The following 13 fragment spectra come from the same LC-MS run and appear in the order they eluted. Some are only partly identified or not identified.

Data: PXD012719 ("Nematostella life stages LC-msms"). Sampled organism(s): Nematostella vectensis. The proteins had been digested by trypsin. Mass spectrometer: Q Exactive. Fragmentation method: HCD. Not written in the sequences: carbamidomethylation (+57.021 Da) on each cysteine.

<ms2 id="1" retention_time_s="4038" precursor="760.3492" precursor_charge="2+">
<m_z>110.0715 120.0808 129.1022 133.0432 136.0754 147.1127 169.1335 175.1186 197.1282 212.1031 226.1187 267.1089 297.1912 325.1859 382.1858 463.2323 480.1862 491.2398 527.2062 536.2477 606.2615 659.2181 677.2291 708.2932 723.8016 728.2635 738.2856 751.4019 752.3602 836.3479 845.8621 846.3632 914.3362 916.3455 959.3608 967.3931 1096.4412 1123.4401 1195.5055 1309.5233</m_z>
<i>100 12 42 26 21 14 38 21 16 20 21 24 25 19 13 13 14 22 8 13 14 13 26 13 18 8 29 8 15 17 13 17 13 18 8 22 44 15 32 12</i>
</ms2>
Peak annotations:
- 175.1186: y1
- 536.2477: y4
- 708.2932: y6
- 836.3479: y7
- 967.3931: y8
- 1096.4412: y9
- 1195.5055: y10
- 226.1187: b3
- 325.1859: b4
- 297.1912: a4
Possible identities:
* AGPVVEMQGDEMTR	almost certain, 99%
Chemical formula: C61H102N18O23S2

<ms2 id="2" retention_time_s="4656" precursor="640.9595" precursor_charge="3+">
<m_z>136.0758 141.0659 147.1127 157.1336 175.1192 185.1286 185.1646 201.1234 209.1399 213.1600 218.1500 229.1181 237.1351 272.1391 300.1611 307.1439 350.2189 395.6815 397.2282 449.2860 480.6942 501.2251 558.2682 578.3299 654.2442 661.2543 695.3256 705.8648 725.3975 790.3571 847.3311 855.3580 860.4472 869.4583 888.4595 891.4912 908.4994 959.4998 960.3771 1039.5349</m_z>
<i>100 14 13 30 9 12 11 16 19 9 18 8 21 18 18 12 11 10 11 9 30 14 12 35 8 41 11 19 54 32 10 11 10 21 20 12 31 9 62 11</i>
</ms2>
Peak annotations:
- 147.1127: y1
- 307.1439: y2
- 501.2251: y4
- 661.2543: y5
- 847.3311: y6
- 960.3771: y7
- 480.6942: y7 2+
- 237.1351: b2
- 350.2189: b3
- 449.2860: b4
- 209.1399: a2
- 185.1646: internal-VL-CO
- 213.1600: internal-VL
- 654.2442: internal-P(ox)WCGH
- 136.0758: immonium Y
Possible identities:
* HVLVMFYAP(ox)WCGHCK	more likely than not, 65%
* HVLVMFYAPW(ox)CGHCK	less likely, 15%
* HVLVM(ox)FYAPWCGHCK	less likely, 15%
The doubt is over which residue is modified.

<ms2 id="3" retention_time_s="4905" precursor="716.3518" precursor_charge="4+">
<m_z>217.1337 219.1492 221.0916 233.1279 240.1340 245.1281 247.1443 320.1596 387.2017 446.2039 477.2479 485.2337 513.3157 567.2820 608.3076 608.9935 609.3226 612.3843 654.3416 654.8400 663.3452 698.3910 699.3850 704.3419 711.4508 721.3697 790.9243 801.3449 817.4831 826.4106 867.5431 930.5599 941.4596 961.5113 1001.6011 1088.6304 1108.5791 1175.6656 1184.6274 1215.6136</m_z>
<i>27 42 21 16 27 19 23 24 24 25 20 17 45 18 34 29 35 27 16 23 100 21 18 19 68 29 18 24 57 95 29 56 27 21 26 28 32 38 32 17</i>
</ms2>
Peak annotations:
- 961.5113: y8
- 1108.5791: y9
- 826.4106: y14 2+
- 941.4596: y16 2+
- 721.3697: b6
- 704.3419: b6-NH3
Possible identities:
* FKPAYNPYTEPSMEVFSYHEGLKK	about even, 60%

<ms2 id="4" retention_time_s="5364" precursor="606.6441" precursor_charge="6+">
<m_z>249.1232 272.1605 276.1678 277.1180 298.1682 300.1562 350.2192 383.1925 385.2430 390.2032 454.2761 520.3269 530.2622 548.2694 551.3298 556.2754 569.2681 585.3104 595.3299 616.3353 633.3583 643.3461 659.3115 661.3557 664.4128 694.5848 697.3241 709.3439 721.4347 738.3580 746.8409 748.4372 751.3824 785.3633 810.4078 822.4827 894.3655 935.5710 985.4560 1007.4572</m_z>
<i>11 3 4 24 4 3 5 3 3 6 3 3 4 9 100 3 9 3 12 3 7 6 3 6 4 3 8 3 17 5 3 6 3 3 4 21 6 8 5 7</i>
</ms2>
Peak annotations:
- 595.3299: y5
- 298.1682: y5 2+
- 738.3580: y13 2+
- 350.2192: b3
- 520.3269: b5
- 748.4372: b7
Possible identities:
* VHLVALDIFTNKKYEDICPSTHNMNVPHVSR	about even, 60%

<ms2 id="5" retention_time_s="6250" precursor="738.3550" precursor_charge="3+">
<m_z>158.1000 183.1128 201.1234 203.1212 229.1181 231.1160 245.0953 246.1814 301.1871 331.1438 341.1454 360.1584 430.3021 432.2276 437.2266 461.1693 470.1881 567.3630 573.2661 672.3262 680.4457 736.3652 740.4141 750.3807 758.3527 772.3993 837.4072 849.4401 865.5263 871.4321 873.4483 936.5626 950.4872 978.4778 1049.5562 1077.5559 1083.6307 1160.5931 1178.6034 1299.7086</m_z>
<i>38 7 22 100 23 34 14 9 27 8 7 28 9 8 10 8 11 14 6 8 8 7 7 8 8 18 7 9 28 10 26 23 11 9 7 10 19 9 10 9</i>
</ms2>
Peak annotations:
- 301.1871: y3
- 432.2276: y4
- 873.4483: y9
- 437.2266: y9 2+
- 331.1438: b3
- 758.3527: b7
- 871.4321: b8
- 950.4872: b9-H2O
Possible identities:
* CGLGELQLPENEPGSSIMPGK	highly likely, 90%
Chemical formula: C93H153N25O33S2

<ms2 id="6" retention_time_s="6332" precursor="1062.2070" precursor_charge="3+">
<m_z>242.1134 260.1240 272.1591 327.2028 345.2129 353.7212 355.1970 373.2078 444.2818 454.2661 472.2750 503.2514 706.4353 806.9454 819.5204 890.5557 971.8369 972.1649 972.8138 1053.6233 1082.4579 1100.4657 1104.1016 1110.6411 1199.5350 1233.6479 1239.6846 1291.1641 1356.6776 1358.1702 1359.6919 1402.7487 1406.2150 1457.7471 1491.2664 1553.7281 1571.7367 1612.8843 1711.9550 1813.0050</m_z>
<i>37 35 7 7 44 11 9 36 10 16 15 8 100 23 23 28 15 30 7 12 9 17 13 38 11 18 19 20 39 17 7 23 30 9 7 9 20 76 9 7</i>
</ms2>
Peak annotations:
- 706.4353: y6
- 353.7212: y6 2+
- 819.5204: y7
- 890.5557: y8
- 1053.6233: y9
- 1110.6411: y10
- 1239.6846: y11
- 1402.7487: y12
- 1612.8843: y14
- 806.9454: y14 2+
- 1711.9550: y15
- 1813.0050: y16
- 1104.1016: y20 2+
- 1233.6479: y23 2+
- 1291.1641: y24 2+
- 1406.2150: y26 2+
- 1491.2664: y28 2+
- 260.1240: b3
- 373.2078: b4
- 472.2750: b5
- 1571.7367: b16
- 242.1134: b3-H2O
- 355.1970: b4-H2O
- 454.2661: b5-H2O
- 1553.7281: b16-H2O
- 345.2129: a4
- 444.2818: a5
- 272.1591: internal-TGI
- 503.2514: internal-PIYE
Possible identities:
* TTGIVMDSGDGVTHTVPIYEGYALPHAILR isolated at M+1	highly likely, 90%
Chemical formula: C142H223N37O44S

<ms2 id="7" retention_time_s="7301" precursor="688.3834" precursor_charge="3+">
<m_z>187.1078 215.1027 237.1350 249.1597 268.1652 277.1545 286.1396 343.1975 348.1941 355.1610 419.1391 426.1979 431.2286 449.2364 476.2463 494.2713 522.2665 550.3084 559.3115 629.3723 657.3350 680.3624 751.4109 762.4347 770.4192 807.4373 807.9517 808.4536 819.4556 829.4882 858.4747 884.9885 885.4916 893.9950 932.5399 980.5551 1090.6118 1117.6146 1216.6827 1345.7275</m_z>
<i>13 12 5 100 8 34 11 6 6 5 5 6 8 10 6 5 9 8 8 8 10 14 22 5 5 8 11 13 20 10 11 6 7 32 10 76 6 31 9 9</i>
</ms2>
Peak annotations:
- 657.3350: y5
- 770.4192: y6
- 980.5551: y8
- 1117.6146: y9
- 559.3115: y9 2+
- 1216.6827: y10
- 1345.7275: y11
- 751.4109: y13 2+
- 807.9517: y14 2+
- 858.4747: y15 2+
- 893.9950: y16 2+
- 277.1545: b2
- 348.1941: b3
- 449.2364: b4
- 550.3084: y9-H2O 2+
- 884.9885: y16-H2O 2+
- 431.2286: b4-H2O
- 249.1597: a2
- 237.1350: internal-VH
- 286.1396: internal-GVE
- 343.1975: internal-ATLG
- 808.4536: y14 2+ 13C
- 885.4916: y16-H2O 2+ 13C
Possible identities:
* YIATLGVEVHPLIFFTSR	almost certain, 99%
Chemical formula: C99H151N23O25

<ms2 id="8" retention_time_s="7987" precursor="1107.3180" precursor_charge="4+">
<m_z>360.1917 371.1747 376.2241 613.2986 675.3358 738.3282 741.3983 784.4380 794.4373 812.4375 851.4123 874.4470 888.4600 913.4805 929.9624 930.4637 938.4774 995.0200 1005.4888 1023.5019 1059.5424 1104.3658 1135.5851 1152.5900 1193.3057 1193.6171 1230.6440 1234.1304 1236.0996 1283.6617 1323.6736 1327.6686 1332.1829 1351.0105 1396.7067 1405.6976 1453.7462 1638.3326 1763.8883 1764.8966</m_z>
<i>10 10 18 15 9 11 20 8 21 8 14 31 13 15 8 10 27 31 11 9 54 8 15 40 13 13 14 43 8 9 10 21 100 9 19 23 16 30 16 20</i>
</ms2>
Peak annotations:
- 794.4373: y15 2+
- 874.4470: y16 2+
- 938.4774: y17 2+
- 995.0200: y18 2+
- 1059.5424: y19 2+
- 1152.5900: y21 2+
- 1234.1304: y22 2+
- 1283.6617: y23 2+
- 1332.1829: y24 2+
- 888.4600: y24 3+
- 1396.7067: y25 2+
- 1638.3326: y29 2+
- 1351.0105: y36 3+
- 376.2241: b3
- 738.3282: b6
- 851.4123: b7
- 1023.5019: b9
- 1763.8883: b15
- 929.9624: y17-NH3 2+
- 1323.6736: y24-NH3 2+
- 1005.4888: b9-H2O
- 1230.6440: b11-H2O
- 360.1917: internal-PVY
- 371.1747: internal-PCL
- 613.2986: internal-PCLLE
- 675.3358: internal-PVYSVE
- 930.4637: y17-NH3 2+ 13C
- 1764.8966: b15 13C
Possible identities:
* VLYACMLTAKPCLLEPVYSVEIQCPESAVGGIYGVLNRR	highly likely, 90%
Chemical formula: C196H317N51O57S4

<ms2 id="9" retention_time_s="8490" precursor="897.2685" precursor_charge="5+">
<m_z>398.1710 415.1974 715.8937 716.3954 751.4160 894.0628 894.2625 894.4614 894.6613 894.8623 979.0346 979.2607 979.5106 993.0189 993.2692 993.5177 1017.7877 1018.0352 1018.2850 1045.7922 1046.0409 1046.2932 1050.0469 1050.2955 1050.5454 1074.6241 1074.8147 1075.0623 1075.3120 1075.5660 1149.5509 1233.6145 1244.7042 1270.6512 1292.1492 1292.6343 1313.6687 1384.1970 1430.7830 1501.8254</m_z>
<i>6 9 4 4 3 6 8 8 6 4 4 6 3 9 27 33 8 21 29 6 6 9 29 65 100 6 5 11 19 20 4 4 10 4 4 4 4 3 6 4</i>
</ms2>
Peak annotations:
- 1244.7042: y11
- 1430.7830: y12
- 715.8937: y12 2+
- 1501.8254: y13
- 751.4160: y13 2+
- 415.1974: b3
- 1292.1492: b23 2+
- 716.3954: y12 2+ 13C
Possible identities:
* WVEVGNSGVFRPEMLRPMGLPDDVSVIAWGLSLERPTMIK	about even, 60%

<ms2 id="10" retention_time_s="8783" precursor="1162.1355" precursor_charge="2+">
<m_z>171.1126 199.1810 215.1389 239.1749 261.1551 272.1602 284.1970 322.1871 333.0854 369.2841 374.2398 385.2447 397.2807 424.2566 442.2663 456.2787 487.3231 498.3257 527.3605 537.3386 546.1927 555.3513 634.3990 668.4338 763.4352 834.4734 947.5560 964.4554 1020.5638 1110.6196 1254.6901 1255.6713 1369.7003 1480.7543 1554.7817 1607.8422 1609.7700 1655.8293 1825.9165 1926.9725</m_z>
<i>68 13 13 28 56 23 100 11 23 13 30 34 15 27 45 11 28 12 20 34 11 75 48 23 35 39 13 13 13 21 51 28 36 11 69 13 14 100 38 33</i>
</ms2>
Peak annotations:
- 261.1551: y2
- 374.2398: y3
- 487.3231: y4
- 763.4352: y6
- 834.4734: y7
- 947.5560: y8
- 1110.6196: y9
- 1369.7003: y12
- 1554.7817: y14
- 1655.8293: y15
- 1926.9725: y18
- 171.1126: b2
- 284.1970: b3
- 397.2807: b4
- 498.3257: b5
- 555.3513: b6
- 668.4338: b7
- 537.3386: b6-H2O
- 369.2841: a4
- 215.1389: internal-IT
- 272.1602: internal-ITG
- 385.2447: internal-LITG
Possible identities:
* VALITGITGQDGSYLAEFLLNK	almost certain, 99%
Chemical formula: C106H171N25O33

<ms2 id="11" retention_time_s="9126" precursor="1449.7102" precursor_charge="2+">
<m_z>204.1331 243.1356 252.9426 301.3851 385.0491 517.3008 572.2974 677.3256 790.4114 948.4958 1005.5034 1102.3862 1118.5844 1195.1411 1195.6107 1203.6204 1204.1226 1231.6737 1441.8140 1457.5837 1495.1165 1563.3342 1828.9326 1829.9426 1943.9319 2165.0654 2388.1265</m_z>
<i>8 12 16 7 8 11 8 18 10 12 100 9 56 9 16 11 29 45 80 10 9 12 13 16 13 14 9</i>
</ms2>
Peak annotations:
- 204.1331: y2
- 517.3008: y5
- 677.3256: y6
- 790.4114: y7
- 948.4958: y9
- 1005.5034: y10
- 1118.5844: y11
- 1231.6737: y12
- 1441.8140: y14
- 1828.9326: y18
- 243.1356: b2
- 572.2974: b5
- 1457.5837: b13
- 1829.9426: y18 13C
Possible identities:
* ELLSEYGYDGDNTPIIIGSALCALEGK	highly likely, 90%
Chemical formula: C127H200N30O45S

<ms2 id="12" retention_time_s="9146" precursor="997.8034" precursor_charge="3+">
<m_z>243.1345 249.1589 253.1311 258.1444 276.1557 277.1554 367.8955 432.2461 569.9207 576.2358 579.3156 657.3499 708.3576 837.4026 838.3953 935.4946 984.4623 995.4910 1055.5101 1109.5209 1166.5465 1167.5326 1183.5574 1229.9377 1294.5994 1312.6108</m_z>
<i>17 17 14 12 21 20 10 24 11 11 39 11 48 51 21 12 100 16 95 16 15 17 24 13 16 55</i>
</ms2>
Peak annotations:
- 276.1557: y2
- 432.2461: y4
- 579.3156: y5
- 708.3576: y6
- 837.4026: y7
- 984.4623: y8
- 1055.5101: y9
- 1183.5574: y10
- 1312.6108: y11
- 277.1554: b2
- 935.4946: b8
- 258.1444: y2-H2O
- 1166.5465: y10-NH3
- 1294.5994: y11-H2O
- 249.1589: a2
- 243.1345: internal-EI
Possible identities:
* LYIGNLNFNSDEGEIEQAFEEFGVEK	highly likely, 90%
Chemical formula: C134H195N31O47

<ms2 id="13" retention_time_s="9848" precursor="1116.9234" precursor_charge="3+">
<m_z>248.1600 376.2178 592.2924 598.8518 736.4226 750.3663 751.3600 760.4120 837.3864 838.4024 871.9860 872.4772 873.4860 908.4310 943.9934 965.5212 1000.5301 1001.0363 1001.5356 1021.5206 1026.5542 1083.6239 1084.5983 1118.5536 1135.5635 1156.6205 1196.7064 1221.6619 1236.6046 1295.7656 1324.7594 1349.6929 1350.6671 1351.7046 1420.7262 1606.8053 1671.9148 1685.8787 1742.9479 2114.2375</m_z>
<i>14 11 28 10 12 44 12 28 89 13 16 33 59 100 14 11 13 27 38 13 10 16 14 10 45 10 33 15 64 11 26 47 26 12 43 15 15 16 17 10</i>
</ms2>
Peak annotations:
- 248.1600: y2
- 376.2178: y3
- 592.2924: y5
- 750.3663: y7
- 837.3864: y8
- 908.4310: y9
- 1021.5206: y10
- 1135.5635: y11
- 1236.6046: y12
- 1349.6929: y13
- 1420.7262: y14
- 1606.8053: y15
- 760.4120: b6
- 873.4860: b7
- 1083.6239: b9
- 1196.7064: b10
- 598.8518: b10 2+
- 1324.7594: b11
- 736.4226: b12 2+
- 1671.9148: b14
- 1742.9479: b15
- 871.9860: b15 2+
- 1000.5301: b17 2+
- 1118.5536: y11-NH3
- 1001.0363: b17 2+ 13C
- 1001.5356: b17 2+ 13C2
Possible identities:
* LLDRFDLPLLQFEAAWALTNIASGTSEQTK	almost certain, 99%
Chemical formula: C152H238N38O47